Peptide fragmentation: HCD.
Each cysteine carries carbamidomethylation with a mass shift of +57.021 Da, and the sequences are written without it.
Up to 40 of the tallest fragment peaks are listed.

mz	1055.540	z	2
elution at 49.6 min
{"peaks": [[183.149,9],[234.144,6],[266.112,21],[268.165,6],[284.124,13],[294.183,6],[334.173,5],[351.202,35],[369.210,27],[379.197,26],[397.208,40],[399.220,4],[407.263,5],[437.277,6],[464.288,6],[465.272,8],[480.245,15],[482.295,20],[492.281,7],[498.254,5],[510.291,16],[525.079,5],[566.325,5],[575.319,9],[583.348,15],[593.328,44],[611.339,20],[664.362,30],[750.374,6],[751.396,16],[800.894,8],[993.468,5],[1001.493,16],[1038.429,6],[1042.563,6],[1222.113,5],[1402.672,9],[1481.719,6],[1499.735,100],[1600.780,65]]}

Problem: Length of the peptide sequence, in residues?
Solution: A total of 21 residues.

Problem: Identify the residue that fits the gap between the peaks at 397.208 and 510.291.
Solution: Peak-to-peak difference 113.083; matches leucine or isoleucine (L/I), residue mass 113.084.

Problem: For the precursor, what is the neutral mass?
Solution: Taking the proton mass 1.00728 off the m/z and then multiplying by 2 gives 2109.065 Da.

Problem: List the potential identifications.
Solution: EGPLITPGSGSIYSSPGLYSK [98%]

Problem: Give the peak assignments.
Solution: 234.144 y2, 266.112 b3-H2O, 268.165 internal GPL, 284.124 b3, 334.173 internal GLY, 369.210 a4, 379.197 b4-H2O, 397.208 b4, 482.295 a5, 492.281 b5-H2O, 510.291 b5, 593.328 b6-H2O, 611.339 b6, 664.362 y6, 750.374 y15^2+, 751.396 y7, 800.894 y16^2+, 1001.493 y9, 1402.672 y14, 1481.719 y15-H2O, 1499.735 y15, 1600.780 b17